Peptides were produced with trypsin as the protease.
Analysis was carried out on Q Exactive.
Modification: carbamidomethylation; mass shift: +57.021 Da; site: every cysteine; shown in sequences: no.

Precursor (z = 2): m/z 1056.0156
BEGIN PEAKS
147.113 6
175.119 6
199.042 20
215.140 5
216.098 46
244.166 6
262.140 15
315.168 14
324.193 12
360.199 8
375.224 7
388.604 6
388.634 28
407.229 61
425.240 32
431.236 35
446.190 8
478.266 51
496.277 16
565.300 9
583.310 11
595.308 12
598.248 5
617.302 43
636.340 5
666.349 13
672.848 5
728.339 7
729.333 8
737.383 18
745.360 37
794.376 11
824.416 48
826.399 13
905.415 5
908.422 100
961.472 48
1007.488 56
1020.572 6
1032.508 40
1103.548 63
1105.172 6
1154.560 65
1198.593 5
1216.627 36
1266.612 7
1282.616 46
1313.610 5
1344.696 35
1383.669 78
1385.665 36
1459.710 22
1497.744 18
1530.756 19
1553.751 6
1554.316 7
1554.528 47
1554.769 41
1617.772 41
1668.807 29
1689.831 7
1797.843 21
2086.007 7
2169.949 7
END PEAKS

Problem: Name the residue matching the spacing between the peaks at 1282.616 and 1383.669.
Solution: The observed gap, 101.053, agrees with the residue mass of threonine (T), 101.048.

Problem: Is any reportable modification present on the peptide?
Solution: No reportable modification.

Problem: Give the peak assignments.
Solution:
y(1)	175.119
y(3)	360.199
y(4)	431.236
y(6)	617.302
y(7)	745.360
y(8)	908.422
y(9)	1007.488
y(10)	1154.560
y(11)	1282.616
y(12)	1383.669
b(2)	216.098
b(3)	315.168
y(7)-NH3	728.339
b(6)-NH3	598.248

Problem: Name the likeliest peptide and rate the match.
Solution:
  TNVENGLTQFVYQGEAGQR (99%)

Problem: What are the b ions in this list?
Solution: b2 and b3.

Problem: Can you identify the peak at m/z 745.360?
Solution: m/z 745.360 represents y(7), namely the last 7 residues (QGEAGQR), charge 1+.